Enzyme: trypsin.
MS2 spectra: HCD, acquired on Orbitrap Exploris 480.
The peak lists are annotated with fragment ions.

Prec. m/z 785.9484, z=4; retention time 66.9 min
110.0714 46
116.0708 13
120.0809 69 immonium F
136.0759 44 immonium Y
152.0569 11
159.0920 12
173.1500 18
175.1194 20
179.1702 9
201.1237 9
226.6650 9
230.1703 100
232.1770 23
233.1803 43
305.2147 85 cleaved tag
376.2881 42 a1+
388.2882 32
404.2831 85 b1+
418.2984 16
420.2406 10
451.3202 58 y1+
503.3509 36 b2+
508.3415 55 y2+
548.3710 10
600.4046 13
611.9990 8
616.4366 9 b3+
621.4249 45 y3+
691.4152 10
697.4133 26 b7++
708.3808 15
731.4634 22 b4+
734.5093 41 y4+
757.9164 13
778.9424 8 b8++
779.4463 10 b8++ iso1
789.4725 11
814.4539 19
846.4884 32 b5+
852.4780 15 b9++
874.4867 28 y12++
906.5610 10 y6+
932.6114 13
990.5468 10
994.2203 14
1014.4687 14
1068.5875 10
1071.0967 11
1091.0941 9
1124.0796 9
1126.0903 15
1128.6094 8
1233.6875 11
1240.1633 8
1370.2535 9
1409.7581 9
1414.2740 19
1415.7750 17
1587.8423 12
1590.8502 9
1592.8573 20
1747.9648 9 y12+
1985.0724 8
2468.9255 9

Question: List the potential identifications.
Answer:
* [TMTpro]-VVLDDK[TMTpro]DYFLFRDGDILGK[TMTpro] - 99%